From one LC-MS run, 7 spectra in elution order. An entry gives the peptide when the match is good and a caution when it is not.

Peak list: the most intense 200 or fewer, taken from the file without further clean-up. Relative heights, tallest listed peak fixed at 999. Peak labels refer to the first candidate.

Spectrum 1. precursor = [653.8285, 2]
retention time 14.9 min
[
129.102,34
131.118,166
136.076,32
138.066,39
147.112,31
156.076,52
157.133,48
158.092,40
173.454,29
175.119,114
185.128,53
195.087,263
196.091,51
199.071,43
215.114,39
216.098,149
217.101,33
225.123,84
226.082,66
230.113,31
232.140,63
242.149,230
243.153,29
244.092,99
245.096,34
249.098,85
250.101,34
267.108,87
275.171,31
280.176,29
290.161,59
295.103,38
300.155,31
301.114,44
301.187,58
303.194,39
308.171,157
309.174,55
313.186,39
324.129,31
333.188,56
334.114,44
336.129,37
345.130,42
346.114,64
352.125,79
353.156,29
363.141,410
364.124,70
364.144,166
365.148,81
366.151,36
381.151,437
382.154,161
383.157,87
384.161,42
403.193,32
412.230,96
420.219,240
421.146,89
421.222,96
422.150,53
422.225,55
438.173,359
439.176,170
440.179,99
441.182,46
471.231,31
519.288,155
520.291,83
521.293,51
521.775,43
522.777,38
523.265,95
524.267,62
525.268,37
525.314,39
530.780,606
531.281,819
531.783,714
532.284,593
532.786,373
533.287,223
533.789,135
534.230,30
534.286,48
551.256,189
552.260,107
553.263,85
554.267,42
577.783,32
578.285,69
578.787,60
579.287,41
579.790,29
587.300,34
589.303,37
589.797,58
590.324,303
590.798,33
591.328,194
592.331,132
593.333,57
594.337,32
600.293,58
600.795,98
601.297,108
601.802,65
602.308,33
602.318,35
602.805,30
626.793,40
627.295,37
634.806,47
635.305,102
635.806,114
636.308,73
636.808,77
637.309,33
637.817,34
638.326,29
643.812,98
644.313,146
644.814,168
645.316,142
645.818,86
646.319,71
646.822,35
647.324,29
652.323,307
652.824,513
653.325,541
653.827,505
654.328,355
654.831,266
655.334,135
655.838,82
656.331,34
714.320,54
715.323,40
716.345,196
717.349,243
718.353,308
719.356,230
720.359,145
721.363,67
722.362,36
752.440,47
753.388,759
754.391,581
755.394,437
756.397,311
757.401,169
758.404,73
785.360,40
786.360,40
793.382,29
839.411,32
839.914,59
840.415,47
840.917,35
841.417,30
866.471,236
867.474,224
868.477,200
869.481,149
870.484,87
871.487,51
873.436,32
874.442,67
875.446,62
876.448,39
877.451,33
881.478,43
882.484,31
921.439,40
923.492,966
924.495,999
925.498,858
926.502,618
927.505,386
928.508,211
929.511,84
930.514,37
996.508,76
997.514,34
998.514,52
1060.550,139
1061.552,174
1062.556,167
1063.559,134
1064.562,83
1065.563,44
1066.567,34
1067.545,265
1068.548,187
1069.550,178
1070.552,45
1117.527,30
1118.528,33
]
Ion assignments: 136.08 (imm(Y)); 158.09 (y1-NH3+); 175.12 (y1+); 195.09 (int. HG); 196.09 (int. HG isotope); 215.11 (y2-NH3+); 216.10 (a2+); 217.10 (a2+ isotope); 226.08 (b2-H2O+); 232.14 (y2+); 244.09 (b2+); 245.10 (b2+ isotope); 249.10 (int. EH-H2O); 250.10 (int. EH-H2O isotope); 267.11 (int. EH); 308.17 (int. HGI); 309.17 (int. HGI isotope); 324.13 (int. EHG); 333.19 (y3+); 353.16 (a3+); 363.14 (b3-H2O+); 364.12 (b3-NH3+); 364.14 (b3-H2O+ isotope); 365.15 (b3-H2O+ 2nd isotope); 366.15 (b3-H2O+ 3rd isotope); 381.15 (b3+); 382.15 (b3+ isotope); 383.16 (b3+ 2nd isotope); 384.16 (b3+ 3rd isotope); 403.19 (y4-NH3+); 420.22 (y4+); 421.15 (b4-NH3+); 421.22 (y4+ isotope); 422.15 (b4-NH3+ isotope); 422.23 (y4+ 2nd isotope); 438.17 (b4+); 439.18 (b4+ isotope); 440.18 (b4+ 2nd isotope); 441.18 (b4+ 3rd isotope); 471.23 (int. HGIY); 519.29 (y5+); 520.29 (y5+ isotope); 521.29 (y5+ 2nd isotope); 521.78 (y10-H2O++); 523.27 (a5+); 524.27 (a5+ isotope); 525.27 (a5+ 2nd isotope); 530.78 (y10++); 531.28 (y10++ isotope); 531.78 (y10++ 2nd isotope); 532.28 (y10++ 3rd isotope); 534.23 (b5-NH3+); 551.26 (b5+); 552.26 (b5+ isotope); 553.26 (b5+ 2nd isotope); 554.27 (b5+ 3rd isotope); 590.32 (y6+); 591.33 (y6+ isotope); 592.33 (y6+ 2nd isotope); 593.33 (y6+ 3rd isotope); 643.81 (prec-NH3++); 644.31 (prec-NH3++ isotope); 644.81 (prec-NH3++ 2nd isotope); 645.32 (prec-NH3++ 3rd isotope); 652.32 (prec++); 652.82 (prec++ isotope); 653.33 (prec++ 2nd isotope); 653.83 (prec++ 3rd isotope); 714.32 (b6+); 715.32 (b6+ isotope); 753.39 (y7+); 754.39 (y7+ isotope); 755.39 (y7+ 2nd isotope); 756.40 (y7+ 3rd isotope); 785.36 (b7+); 786.36 (b7+ isotope); 866.47 (y8+); 867.47 (y8+ isotope); 868.48 (y8+ 2nd isotope); 869.48 (y8+ 3rd isotope); 923.49 (y9+); 924.50 (y9+ isotope); 925.50 (y9+ 2nd isotope); 926.50 (y9+ 3rd isotope); 1060.55 (y10+); 1061.55 (y10+ isotope); 1062.56 (y10+ 2nd isotope); 1063.56 (y10+ 3rd isotope)
Top hit: NEHGIYAVSTGR isolated at M+3
Match confidence: 0.99
Bonds covered: 10 of 11 | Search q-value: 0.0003 | Observed mass: 1305.642 Da (M+3 peak)

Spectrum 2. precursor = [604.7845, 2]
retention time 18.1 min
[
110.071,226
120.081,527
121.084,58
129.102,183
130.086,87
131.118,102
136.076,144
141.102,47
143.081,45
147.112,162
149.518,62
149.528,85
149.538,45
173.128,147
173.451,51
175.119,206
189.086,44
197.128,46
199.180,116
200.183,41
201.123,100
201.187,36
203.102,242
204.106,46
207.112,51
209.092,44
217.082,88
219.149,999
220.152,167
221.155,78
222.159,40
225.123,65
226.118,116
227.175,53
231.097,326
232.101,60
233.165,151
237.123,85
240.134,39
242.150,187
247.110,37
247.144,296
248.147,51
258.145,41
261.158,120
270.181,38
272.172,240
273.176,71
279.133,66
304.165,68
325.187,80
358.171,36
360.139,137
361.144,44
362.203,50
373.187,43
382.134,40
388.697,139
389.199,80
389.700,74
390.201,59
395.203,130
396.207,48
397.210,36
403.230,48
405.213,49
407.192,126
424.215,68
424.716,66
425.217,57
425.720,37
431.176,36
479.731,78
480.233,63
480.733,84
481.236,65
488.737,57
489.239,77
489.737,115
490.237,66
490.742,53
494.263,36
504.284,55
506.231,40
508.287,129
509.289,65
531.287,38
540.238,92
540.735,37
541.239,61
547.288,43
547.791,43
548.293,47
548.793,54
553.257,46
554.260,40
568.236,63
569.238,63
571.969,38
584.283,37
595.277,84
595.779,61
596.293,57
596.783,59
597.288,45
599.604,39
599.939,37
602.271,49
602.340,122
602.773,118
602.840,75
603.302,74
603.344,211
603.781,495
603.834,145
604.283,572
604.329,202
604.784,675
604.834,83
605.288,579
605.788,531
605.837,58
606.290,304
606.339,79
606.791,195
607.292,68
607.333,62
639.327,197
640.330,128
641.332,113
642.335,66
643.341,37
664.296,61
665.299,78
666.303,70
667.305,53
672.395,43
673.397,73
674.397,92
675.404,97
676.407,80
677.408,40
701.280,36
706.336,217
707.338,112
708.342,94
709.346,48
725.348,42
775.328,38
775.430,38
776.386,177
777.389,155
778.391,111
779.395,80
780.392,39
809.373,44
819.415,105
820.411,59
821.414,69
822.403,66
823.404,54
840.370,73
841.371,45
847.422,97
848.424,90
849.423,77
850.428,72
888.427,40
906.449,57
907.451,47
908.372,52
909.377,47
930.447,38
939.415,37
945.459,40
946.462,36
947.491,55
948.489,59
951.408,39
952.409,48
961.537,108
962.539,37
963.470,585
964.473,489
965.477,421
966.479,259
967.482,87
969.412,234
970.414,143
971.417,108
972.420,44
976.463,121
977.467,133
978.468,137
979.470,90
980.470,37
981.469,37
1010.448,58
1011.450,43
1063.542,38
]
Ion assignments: 110.07 (imm(H)); 136.08 (imm(Y)); 175.12 (y1+); 203.10 (a2+); 204.11 (a2+ isotope); 231.10 (b2+); 232.10 (b2+ isotope); 360.14 (b3+); 361.14 (b3+ isotope); 388.70 (y6++); 389.20 (y6++ isotope); 389.70 (y6++ 2nd isotope); 390.20 (y6++ 3rd isotope); 395.20 (y3+); 396.21 (y3+ isotope); 424.22 (y7++); 424.72 (y7++ isotope); 425.22 (y7++ 2nd isotope); 425.72 (y7++ 3rd isotope); 431.18 (b4+); 479.73 (y8-H2O++); 480.23 (y8-H2O++ isotope); 480.73 (y8-H2O++ 2nd isotope); 481.24 (y8-H2O++ 3rd isotope); 488.74 (y8++); 489.24 (y8++ isotope); 489.74 (y8++ 2nd isotope); 490.24 (y8++ 3rd isotope); 508.29 (y4+); 509.29 (y4+ isotope); 540.24 (a5+); 541.24 (a5+ isotope); 553.26 (y9++); 568.24 (b5+); 569.24 (b5+ isotope); 603.78 (prec++); 604.28 (prec++ isotope); 604.78 (prec++ 2nd isotope); 605.29 (prec++ 3rd isotope); 639.33 (y5+); 640.33 (y5+ isotope); 641.33 (y5+ 2nd isotope); 642.34 (y5+ 3rd isotope); 776.39 (y6+); 777.39 (y6+ isotope); 778.39 (y6+ 2nd isotope); 779.40 (y6+ 3rd isotope); 847.42 (y7+); 848.42 (y7+ isotope); 849.42 (y7+ 2nd isotope); 850.43 (y7+ 3rd isotope); 976.46 (y8+); 977.47 (y8+ isotope); 978.47 (y8+ 2nd isotope); 979.47 (y8+ 3rd isotope)
Top hit: TEEAHMLGYR isolated at M+2
Match confidence: 0.99
Bonds covered: 8 of 9 | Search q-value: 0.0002 | Observed mass: 1207.554 Da (M+2 peak)

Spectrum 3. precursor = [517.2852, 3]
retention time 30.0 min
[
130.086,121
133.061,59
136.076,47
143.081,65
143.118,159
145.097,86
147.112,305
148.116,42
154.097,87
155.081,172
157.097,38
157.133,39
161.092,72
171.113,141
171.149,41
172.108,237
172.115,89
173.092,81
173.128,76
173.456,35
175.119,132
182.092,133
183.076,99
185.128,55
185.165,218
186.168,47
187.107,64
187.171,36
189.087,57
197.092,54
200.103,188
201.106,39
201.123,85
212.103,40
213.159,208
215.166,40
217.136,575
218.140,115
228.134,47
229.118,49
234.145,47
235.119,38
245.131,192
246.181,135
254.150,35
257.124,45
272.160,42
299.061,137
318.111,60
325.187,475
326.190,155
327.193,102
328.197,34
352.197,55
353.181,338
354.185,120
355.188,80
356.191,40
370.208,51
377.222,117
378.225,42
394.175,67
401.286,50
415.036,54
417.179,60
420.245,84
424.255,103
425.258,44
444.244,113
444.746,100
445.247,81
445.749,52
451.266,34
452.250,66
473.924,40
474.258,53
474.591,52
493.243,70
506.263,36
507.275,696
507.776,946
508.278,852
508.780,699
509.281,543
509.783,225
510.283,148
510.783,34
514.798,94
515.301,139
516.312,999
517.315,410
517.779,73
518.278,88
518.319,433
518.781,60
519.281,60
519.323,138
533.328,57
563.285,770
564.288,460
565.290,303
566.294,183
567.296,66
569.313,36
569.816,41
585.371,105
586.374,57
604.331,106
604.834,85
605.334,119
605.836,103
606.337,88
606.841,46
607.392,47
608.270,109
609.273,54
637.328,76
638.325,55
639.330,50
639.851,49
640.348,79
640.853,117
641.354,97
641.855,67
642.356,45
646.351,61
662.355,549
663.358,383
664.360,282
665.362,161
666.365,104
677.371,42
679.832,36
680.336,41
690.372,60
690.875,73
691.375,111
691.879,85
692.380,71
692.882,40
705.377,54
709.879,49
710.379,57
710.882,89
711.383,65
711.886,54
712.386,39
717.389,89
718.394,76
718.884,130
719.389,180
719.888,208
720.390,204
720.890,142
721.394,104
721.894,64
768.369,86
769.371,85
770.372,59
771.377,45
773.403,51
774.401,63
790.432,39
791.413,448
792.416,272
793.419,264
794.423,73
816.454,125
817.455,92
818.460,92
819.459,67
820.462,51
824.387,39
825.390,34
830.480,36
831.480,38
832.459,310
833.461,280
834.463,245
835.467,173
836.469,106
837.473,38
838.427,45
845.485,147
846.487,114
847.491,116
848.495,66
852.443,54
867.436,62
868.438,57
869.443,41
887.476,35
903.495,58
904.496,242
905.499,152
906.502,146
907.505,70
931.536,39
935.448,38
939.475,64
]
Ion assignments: -
Top hit: unassigned
Observed mass: 1548.834 Da

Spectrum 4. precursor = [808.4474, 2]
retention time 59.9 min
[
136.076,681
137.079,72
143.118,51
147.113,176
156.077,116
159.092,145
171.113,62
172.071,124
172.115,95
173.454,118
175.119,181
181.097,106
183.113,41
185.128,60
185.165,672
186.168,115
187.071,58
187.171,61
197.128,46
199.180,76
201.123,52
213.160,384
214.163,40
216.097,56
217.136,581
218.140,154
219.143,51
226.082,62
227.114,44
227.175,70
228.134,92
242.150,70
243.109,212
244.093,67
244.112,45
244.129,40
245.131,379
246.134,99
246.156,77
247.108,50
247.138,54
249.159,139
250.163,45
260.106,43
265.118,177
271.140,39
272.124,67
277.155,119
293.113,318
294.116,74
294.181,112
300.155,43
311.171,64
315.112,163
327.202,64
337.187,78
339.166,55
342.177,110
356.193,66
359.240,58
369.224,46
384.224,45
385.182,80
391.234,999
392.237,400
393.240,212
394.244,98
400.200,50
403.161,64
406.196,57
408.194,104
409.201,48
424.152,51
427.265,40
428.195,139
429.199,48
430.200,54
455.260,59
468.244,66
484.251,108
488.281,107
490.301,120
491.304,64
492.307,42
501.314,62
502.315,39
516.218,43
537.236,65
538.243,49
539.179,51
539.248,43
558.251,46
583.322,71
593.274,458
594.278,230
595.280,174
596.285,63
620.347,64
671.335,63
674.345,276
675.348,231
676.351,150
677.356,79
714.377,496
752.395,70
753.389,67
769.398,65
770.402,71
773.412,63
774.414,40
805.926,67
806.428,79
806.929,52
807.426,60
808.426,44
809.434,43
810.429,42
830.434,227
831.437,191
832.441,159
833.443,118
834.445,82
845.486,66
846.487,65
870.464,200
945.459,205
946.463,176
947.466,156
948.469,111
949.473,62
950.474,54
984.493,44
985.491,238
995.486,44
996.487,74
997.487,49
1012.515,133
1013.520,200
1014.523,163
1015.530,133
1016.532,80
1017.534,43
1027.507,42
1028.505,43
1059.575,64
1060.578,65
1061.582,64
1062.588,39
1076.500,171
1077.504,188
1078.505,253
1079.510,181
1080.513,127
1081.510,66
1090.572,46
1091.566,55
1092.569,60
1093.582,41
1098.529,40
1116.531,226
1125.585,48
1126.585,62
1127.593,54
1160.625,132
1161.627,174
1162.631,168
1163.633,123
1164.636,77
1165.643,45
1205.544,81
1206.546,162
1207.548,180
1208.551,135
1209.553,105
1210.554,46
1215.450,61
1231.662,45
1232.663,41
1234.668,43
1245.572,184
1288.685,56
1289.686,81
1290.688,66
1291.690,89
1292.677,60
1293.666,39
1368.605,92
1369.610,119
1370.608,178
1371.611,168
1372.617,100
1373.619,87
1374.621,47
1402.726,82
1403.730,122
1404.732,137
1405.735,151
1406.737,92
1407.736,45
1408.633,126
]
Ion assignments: 147.11 (y1+); 185.17 (a2+); 186.17 (a2+ isotope); 213.16 (b2+); 214.16 (b2+ isotope); 243.11 (int. NGA); 244.11 (int. NGA isotope); 277.16 (y2-NH3+); 294.18 (y2+); 327.20 (b3+); 342.18 (int. VNQ); 356.19 (int. NQL); 384.22 (b4+); 391.23 (y3+); 392.24 (y3+ isotope); 393.24 (y3+ 2nd isotope); 394.24 (y3+ 3rd isotope); 427.27 (a5+); 455.26 (b5+); 490.30 (y4+); 491.30 (y4+ isotope); 492.31 (y4+ 2nd isotope); 671.34 (b7+); 752.40 (b8-H2O+); 770.40 (b8+); 845.49 (y7+); 846.49 (y7+ isotope); 995.49 (b10-NH3+); 996.49 (b10-NH3+ isotope); 997.49 (b10-NH3+ 2nd isotope); 1059.58 (y9+); 1060.58 (y9+ isotope); 1061.58 (y9+ 2nd isotope); 1062.59 (y9+ 3rd isotope); 1125.59 (b11+); 1126.59 (b11+ isotope); 1127.59 (b11+ 2nd isotope); 1160.63 (y10+); 1161.63 (y10+ isotope); 1162.63 (y10+ 2nd isotope); 1163.63 (y10+ 3rd isotope); 1231.66 (y11+); 1232.66 (y11+ isotope); 1288.69 (y12+); 1289.69 (y12+ isotope); 1290.69 (y12+ 2nd isotope); 1291.69 (y12+ 3rd isotope); 1402.73 (y13+); 1403.73 (y13+ isotope); 1404.73 (y13+ 2nd isotope); 1405.74 (y13+ 3rd isotope)
Top hit: VINGATDVNQLVPFK isolated at M+1
Match confidence: 0.99
Bonds covered: 11 of 14 | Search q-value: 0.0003 | Observed mass: 1614.880 Da (M+1 peak)

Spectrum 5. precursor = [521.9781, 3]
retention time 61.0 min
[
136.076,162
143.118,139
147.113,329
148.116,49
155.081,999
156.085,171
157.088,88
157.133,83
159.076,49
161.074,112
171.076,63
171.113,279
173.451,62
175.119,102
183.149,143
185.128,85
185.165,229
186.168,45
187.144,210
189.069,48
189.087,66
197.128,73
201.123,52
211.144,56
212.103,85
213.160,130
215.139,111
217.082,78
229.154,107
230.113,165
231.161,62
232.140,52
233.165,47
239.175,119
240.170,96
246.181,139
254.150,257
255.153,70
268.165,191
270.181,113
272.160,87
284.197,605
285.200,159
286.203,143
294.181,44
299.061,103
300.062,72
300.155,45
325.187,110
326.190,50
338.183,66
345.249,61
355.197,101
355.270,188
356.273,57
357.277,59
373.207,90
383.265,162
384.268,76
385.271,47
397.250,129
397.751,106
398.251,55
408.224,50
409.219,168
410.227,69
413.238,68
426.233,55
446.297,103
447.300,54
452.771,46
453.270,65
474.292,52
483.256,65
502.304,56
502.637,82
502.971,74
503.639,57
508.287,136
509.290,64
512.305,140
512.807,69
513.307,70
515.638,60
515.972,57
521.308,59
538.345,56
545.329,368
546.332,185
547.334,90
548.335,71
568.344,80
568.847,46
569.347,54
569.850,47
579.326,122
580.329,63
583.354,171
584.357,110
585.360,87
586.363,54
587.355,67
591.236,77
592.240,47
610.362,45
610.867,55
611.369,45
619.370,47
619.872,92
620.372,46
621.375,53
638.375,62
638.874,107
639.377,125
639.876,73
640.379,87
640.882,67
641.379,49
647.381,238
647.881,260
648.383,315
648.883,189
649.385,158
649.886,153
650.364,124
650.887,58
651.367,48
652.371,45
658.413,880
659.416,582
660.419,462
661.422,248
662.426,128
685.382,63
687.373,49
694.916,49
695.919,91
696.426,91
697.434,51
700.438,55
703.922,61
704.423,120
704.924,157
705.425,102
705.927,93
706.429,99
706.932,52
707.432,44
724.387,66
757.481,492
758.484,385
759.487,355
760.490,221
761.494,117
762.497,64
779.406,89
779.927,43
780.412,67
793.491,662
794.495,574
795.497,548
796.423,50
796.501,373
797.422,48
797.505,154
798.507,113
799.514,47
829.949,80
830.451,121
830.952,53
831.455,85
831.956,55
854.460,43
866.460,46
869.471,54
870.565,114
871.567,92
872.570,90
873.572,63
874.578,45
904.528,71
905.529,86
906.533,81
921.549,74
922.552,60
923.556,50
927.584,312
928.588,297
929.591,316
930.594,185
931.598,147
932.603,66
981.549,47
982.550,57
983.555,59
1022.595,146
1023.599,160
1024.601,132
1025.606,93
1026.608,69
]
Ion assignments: 147.11 (y1+); 148.12 (y1+ isotope); 155.08 (b2+); 156.09 (b2+ isotope); 229.15 (y2-NH3+); 240.17 (a3+); 246.18 (y2+); 254.15 (int. LGT-H2O); 255.15 (int. LGT-H2O isotope); 268.17 (b3+); 272.16 (int. LGT); 325.19 (b4+); 326.19 (b4+ isotope); 373.21 (int. GTLT); 408.22 (b5-H2O+); 426.23 (b5+); 453.27 (y8-NH3++); 512.31 (y9++); 512.81 (y9++ isotope); 513.31 (y9++ 2nd isotope); 515.64 (prec-NH3+++); 515.97 (prec-NH3+++ isotope); 521.31 (prec+++); 610.36 (y5+); 611.37 (y5+ isotope); 619.37 (y11++); 619.87 (y11++ isotope); 620.37 (y11++ 2nd isotope); 638.87 (y12-H2O++); 639.38 (y12-H2O++ isotope); 639.88 (y12-H2O++ 2nd isotope); 640.38 (y12-H2O++ 3rd isotope); 647.88 (y12++); 648.38 (y12++ isotope); 648.88 (y12++ 2nd isotope); 649.39 (y12++ 3rd isotope); 650.36 (b13-NH3++); 704.42 (y13++); 704.92 (y13++ isotope); 705.43 (y13++ 2nd isotope); 705.93 (y13++ 3rd isotope); 905.53 (y8-NH3+); 906.53 (y8-NH3+ isotope); 1023.60 (y9+); 1024.60 (y9+ isotope); 1025.61 (y9+ 2nd isotope); 1026.61 (y9+ 3rd isotope)
Top hit: GPLGTLTQAIHNLVK isolated at M+2
Match confidence: 0.90
Bonds covered: 8 of 14 | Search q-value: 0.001 | Observed mass: 1562.912 Da (M+2 peak)

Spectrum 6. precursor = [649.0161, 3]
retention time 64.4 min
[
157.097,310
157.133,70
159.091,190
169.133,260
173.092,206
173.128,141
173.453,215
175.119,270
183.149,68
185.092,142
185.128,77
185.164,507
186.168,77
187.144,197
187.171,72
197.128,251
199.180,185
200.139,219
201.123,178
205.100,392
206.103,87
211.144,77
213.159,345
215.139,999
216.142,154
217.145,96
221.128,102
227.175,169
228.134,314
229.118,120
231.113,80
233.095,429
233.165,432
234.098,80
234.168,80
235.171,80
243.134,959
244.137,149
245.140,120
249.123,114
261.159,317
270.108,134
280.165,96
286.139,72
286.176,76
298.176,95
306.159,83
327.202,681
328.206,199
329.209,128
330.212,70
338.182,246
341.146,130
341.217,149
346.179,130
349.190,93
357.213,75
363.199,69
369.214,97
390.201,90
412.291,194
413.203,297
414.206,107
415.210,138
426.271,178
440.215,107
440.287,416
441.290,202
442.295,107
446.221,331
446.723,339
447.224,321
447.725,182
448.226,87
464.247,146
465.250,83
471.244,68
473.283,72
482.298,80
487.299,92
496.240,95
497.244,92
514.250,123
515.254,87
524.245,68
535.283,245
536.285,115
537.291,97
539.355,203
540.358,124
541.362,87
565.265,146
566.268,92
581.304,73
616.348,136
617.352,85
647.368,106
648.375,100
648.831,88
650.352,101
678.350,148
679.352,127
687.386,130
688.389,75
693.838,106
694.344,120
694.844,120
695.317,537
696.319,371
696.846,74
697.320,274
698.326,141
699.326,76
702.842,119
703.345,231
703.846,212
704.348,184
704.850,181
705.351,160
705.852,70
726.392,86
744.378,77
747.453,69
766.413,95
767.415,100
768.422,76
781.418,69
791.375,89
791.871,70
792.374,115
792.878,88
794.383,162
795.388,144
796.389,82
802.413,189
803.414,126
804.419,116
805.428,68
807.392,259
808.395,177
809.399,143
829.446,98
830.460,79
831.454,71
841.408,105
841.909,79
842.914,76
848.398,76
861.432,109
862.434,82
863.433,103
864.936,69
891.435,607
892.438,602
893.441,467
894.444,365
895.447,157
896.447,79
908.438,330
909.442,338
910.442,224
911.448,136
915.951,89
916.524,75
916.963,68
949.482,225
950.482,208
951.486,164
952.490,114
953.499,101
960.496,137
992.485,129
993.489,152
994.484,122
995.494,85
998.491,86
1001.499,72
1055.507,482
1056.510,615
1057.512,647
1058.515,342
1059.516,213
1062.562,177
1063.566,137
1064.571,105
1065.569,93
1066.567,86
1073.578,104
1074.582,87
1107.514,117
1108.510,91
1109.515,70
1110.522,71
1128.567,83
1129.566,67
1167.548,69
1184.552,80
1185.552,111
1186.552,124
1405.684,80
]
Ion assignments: 175.12 (y1+); 185.16 (a2+); 186.17 (a2+ isotope); 213.16 (b2+); 280.17 (int. PSL-H2O); 298.18 (int. PSL); 327.20 (b3+); 328.21 (b3+ isotope); 341.22 (int. LNI); 363.20 (y3+); 412.29 (a4+); 413.20 (int. PSLD); 414.21 (int. PSLD isotope); 440.29 (b4+); 441.29 (b4+ isotope); 442.30 (b4+ 2nd isotope); 446.22 (y8++); 446.72 (y8++ isotope); 447.22 (y8++ 2nd isotope); 447.73 (y8++ 3rd isotope); 464.25 (y4+); 465.25 (y4+ isotope); 514.25 (int. PSLDT); 515.25 (int. PSLDT isotope); 535.28 (y5+); 536.29 (y5+ isotope); 537.29 (y5+ 2nd isotope); 539.36 (b5+); 540.36 (b5+ isotope); 541.36 (b5+ 2nd isotope); 693.84 (y13-H2O++); 694.34 (y13-H2O++ isotope); 694.84 (y13-H2O++ 2nd isotope); 695.32 (y6+); 696.32 (y6+ isotope); 697.32 (y6+ 2nd isotope); 698.33 (y6+ 3rd isotope); 702.84 (y13++); 703.35 (y13++ isotope); 703.85 (y13++ 2nd isotope); 704.35 (y13++ 3rd isotope); 794.38 (y7+); 795.39 (y7+ isotope); 796.39 (y7+ 2nd isotope); 891.44 (y8+); 892.44 (y8+ isotope); 893.44 (y8+ 2nd isotope); 894.44 (y8+ 3rd isotope); 992.49 (y9+); 993.49 (y9+ isotope); 994.48 (y9+ 2nd isotope); 995.49 (y9+ 3rd isotope); 1107.51 (y10+); 1108.51 (y10+ isotope); 1109.52 (y10+ 2nd isotope); 1110.52 (y10+ 3rd isotope)
Top hit: VLNIVPSLDTPVC[+57.0215]ATSTR isolated at M+2
Match confidence: 0.99
Bonds covered: 13 of 17 | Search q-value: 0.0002 | Observed mass: 1944.026 Da (M+2 peak)

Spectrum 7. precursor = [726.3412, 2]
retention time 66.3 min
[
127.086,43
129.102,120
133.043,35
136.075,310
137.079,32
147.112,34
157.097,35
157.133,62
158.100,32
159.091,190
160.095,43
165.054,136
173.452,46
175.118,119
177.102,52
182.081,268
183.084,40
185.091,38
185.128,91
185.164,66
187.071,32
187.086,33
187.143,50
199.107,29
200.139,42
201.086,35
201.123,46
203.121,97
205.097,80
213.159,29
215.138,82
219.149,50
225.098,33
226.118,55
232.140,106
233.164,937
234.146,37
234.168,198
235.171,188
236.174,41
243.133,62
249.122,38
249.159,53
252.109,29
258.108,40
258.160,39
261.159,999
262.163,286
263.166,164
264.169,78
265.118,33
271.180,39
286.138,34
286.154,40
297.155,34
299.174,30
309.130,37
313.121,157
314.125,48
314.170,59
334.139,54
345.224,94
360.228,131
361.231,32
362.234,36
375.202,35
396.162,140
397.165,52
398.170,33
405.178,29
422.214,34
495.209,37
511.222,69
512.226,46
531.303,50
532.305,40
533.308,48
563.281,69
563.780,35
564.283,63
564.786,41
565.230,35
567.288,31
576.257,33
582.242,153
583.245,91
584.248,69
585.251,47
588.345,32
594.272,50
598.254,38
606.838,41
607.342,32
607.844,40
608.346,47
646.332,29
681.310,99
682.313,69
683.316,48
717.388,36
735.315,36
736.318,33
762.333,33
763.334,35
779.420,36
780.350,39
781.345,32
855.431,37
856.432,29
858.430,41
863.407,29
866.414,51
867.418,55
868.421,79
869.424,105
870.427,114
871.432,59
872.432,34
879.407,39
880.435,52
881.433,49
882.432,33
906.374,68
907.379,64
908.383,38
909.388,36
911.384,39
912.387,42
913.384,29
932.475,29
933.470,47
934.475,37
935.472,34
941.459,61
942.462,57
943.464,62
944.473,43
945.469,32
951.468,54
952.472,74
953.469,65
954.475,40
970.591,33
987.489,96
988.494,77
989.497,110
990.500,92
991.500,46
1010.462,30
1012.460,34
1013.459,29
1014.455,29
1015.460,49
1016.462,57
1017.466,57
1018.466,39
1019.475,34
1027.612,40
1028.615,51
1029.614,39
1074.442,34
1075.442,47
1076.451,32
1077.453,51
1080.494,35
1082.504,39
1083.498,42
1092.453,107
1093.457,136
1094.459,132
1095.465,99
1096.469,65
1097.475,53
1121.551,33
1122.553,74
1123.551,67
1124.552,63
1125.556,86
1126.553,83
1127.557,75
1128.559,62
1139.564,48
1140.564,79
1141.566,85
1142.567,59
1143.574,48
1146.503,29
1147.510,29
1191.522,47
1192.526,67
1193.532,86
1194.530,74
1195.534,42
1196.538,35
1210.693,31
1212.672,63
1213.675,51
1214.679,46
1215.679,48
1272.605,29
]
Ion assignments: 136.08 (imm(Y)); 137.08 (imm(Y) isotope); 157.10 (int. SP-CO); 159.09 (imm(W)); 160.10 (imm(W) isotope); 182.08 (y1+); 183.08 (y1+ isotope); 185.09 (int. SP); 199.11 (int. PT); 225.10 (int. HS); 233.16 (a2+); 234.17 (a2+ isotope); 252.11 (int. NH); 258.16 (int. VW-CO); 261.16 (b2+); 262.16 (b2+ isotope); 286.14 (int. SPT); 286.15 (int. VW); 309.13 (int. GNH); 313.12 (y2+); 314.13 (y2+ isotope); 360.23 (b3+); 361.23 (b3+ isotope); 396.16 (y3-H2O+); 397.17 (y3-H2O+ isotope); 495.21 (int. WGNH); 511.22 (y4+); 512.23 (y4+ isotope); 598.25 (y5+); 735.32 (y6+); 736.32 (y6+ isotope); 906.37 (y8+); 907.38 (y8+ isotope); 908.38 (y8+ 2nd isotope); 909.39 (y8+ 3rd isotope); 941.46 (b8+); 942.46 (b8+ isotope); 943.46 (b8+ 2nd isotope); 944.47 (b8+ 3rd isotope); 1074.44 (y9-H2O+); 1092.45 (y9+); 1093.46 (y9+ isotope); 1094.46 (y9+ 2nd isotope); 1095.47 (y9+ 3rd isotope); 1121.55 (b10-H2O+); 1139.56 (b10+); 1191.52 (y10+); 1192.53 (y10+ isotope); 1193.53 (y10+ 2nd isotope); 1194.53 (y10+ 3rd isotope)
Top hit: LFVWGNHSPTMY
Match confidence: 0.99
Precursor mass error: -1.7 ppm | Bonds covered: 8 of 11 | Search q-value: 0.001 | Observed mass: 1450.668 Da

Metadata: Proteolysis: trypsin. Recorded with HCD fragmentation (instrument: Orbitrap Fusion).